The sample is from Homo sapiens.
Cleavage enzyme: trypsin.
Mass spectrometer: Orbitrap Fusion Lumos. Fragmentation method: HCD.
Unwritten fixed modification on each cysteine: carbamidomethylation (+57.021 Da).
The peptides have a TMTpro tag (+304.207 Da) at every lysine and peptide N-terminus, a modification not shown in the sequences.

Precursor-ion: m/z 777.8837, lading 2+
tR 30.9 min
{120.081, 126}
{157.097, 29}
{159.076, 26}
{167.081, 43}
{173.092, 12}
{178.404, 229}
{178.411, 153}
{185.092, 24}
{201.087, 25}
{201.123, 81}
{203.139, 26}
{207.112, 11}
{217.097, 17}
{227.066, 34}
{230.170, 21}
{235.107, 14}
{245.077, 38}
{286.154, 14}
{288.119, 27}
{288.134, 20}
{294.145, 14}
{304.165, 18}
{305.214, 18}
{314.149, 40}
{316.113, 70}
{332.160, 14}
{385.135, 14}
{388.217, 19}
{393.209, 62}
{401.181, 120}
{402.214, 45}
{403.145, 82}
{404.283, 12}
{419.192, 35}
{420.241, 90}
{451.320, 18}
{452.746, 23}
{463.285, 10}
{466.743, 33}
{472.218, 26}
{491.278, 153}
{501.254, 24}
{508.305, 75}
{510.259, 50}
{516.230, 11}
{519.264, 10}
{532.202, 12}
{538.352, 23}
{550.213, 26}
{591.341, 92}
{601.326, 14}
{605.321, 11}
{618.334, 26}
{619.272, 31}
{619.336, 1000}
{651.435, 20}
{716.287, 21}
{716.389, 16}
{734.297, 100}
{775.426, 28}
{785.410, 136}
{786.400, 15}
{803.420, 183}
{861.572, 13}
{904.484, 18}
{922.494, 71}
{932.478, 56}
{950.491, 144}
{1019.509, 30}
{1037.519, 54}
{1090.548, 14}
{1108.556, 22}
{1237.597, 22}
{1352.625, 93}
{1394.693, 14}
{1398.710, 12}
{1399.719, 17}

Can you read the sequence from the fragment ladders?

In neutral form, the 2+ precursor at m/z 777.8837 has a mass of 1553.753 Da.

b series, reading in from the N-terminus, initial value a proton (1.007):
b1 420.241: +419.234 = D with the terminal +304.21
b2 491.278: +71.037 = A
b3 619.336: +128.058 = Q
b4 716.389: +97.053 = P
b5 803.420: +87.031 = S
b6 950.491: +147.071 = F
b7 1037.519: +87.028 = S
b8 1108.556: +71.037 = A
b9 1237.597: +129.041 = E
b10 1352.625: +115.028 = D
Subtract the last b ion from the whole peptide (MH+, less water): 184.12 = a gap that could be A + L/I

These steps get as far as DAQPSFSAED{184.12}, leaving the gaps open.

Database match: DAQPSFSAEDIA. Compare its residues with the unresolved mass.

IA accounts for the 184.12 gap (calc. 184.121).
Calculated mass 1553.753 Da; observed 1553.753 Da.

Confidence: almost certain
Peak identities:
m/z 203.139: y2
m/z 420.241: b1
m/z 491.278: b2
m/z 619.336: b3
m/z 716.389: b4
m/z 803.420: b5
m/z 950.491: b6
m/z 1037.519: b7
m/z 1108.556: b8
m/z 1237.597: b9
m/z 1352.625: b10
m/z 601.326: b3-H2O
m/z 785.410: b5-H2O
m/z 786.400: b5-NH3
m/z 932.478: b6-H2O
m/z 1019.509: b7-H2O
m/z 1090.548: b8-H2O
m/z 463.285: a2
m/z 591.341: a3
m/z 775.426: a5
m/z 922.494: a6
m/z 157.097: PS-CO internal
m/z 159.076: SA internal
m/z 167.081: PS-H2O internal
m/z 173.092: AE-CO internal
m/z 185.092: PS internal
m/z 201.087: AE internal
m/z 207.112: SF-CO internal
m/z 217.097: SF-H2O internal
m/z 227.066: ED-H2O internal
m/z 235.107: SF internal
m/z 245.077: ED internal
m/z 288.119: SAE internal
m/z 314.149: PSF-H2O internal
m/z 316.113: AED internal
m/z 332.160: PSF internal
m/z 403.145: SAED internal
m/z 419.192: PSFS internal
m/z 619.272: PSFSAE internal
m/z 120.081: imm. F
m/z 305.214: whole tag